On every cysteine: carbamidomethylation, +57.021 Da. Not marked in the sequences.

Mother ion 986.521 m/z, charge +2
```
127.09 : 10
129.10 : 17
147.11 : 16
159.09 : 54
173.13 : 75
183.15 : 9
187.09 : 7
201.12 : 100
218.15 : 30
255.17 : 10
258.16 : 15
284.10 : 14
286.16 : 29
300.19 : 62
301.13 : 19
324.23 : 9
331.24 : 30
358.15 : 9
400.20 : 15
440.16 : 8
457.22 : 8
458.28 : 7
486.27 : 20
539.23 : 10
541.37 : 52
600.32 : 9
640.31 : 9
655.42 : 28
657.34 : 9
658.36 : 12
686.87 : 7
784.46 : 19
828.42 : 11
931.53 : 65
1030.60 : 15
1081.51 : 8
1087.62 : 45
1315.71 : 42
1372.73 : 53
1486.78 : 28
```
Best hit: not identified
Precursor neutral mass: 1971.027 Da

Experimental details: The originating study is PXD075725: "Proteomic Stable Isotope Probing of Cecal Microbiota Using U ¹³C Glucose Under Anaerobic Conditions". Recorded for this sample: organism: mouse cecal microbiota; treatment: 100% U-13C glucose labelling; medium: deoxygenated M9 medium with 0.3 g/L sodium thioglycolate; setting: anaerobic incubation. The peptides come from proteins digested with trypsin. Spectra were recorded on Orbitrap Fusion Lumos using HCD fragmentation.